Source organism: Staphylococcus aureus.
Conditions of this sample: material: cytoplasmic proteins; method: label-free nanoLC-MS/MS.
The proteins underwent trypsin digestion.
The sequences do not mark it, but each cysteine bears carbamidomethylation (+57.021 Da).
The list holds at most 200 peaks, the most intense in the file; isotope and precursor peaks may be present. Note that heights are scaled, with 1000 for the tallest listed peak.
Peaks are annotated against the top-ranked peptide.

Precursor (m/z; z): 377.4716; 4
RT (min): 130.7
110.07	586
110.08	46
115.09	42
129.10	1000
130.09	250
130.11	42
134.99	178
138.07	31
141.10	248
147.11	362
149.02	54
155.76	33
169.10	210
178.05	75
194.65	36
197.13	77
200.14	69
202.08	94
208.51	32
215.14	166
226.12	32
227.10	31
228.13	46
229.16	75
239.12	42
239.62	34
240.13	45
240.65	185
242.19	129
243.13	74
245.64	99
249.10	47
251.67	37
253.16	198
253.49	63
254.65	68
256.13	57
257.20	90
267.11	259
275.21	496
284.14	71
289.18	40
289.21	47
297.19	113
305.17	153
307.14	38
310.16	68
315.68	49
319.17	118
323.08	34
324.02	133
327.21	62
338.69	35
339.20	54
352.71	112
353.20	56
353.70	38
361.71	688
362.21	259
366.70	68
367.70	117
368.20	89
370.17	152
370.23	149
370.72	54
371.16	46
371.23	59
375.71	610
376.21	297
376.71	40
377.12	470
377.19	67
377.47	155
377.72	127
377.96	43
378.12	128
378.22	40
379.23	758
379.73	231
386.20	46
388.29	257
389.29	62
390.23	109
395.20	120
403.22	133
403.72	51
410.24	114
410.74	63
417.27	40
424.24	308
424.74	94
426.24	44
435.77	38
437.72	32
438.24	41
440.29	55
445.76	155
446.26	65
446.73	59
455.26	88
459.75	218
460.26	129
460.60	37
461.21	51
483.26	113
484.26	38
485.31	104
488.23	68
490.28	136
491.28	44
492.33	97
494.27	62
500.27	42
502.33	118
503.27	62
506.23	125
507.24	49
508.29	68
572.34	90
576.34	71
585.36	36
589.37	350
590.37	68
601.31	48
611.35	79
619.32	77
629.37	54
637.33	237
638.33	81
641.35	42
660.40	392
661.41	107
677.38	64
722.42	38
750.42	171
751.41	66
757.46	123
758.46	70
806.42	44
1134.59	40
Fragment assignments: y1-H2O = 129.10, y7(2+) = 379.23, b6(2+) = 375.71, Imm-H = 110.07, y2 = 275.21, y6 = 660.40, y1 = 147.11, y5 = 589.37, b7(2+) = 424.24, b6(2+)+i = 376.21, b2 = 267.11, y3 = 388.29, y1-NH3 = 130.09, int. PA-CO = 141.10, b5 = 637.33, y7(2+)+i = 379.73, b8(2+) = 459.75, int. PA = 169.10, y7(3+) = 253.16, b6 = 750.42, int. LE-CO = 215.14, p(4+) = 377.47, int. PASN = 370.17, y7-H2O(2+) = 370.23, b4-H2O = 490.28, int. KL = 242.19, b8(2+)+i = 460.26, p(4+)+i = 377.72, y7 = 757.46, b3 = 395.20, b5(2+) = 319.17, y4 = 502.33, int. PASNI = 483.26, y6+i = 661.41, y4-NH3 = 485.31, b4-H2O(2+) = 245.64, int. SN = 202.08, b7(2+)+i = 424.74, y2-H2O = 257.20, y5-NH3 = 572.34, b5+i = 638.33, int. PASNIK = 611.35, y5(3+) = 197.13, b5-H2O = 619.32, int. LE = 243.13, y7+i = 758.46, int. NI-CO = 200.14, b5-H2O(2+) = 310.16, b6-H2O(2+) = 366.70, b4 = 508.29, b4(2+) = 254.65, y5+i = 590.37, b6+i = 751.41, y7(3+)+i = 253.49, y3+i = 389.29, b9-H2O(2+) = 494.27, b9(2+) = 503.27, int. EKL = 371.23, int. PAS = 256.13, b2-H2O = 249.10, int. NI = 228.13, int. ASNI = 386.20, b4-H2O+i = 491.28, y1-H2O+i = 130.11, a2 = 239.12, int. EKLE = 500.27, b6(2+)+2i = 376.71, y8(2+) = 435.77, a6 = 722.42, int. PASNI+i = 484.26, y4(2+) = 251.67, y3(2+) = 194.65
Rank 1: HEKLELPASNIKK
Confidence: firm, 99%
Formula: C67H115N19O20
Theoretical neutral mass: 1505.8566 Da
Backbone bonds with an ion: 11 of 12
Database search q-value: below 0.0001
Protein match: Small ribosomal subunit protein uS8 (rpsH, P66629)
Protein positions: 22-34
Species: Staphylococcus aureus
Neutral mass: 1505.857 Da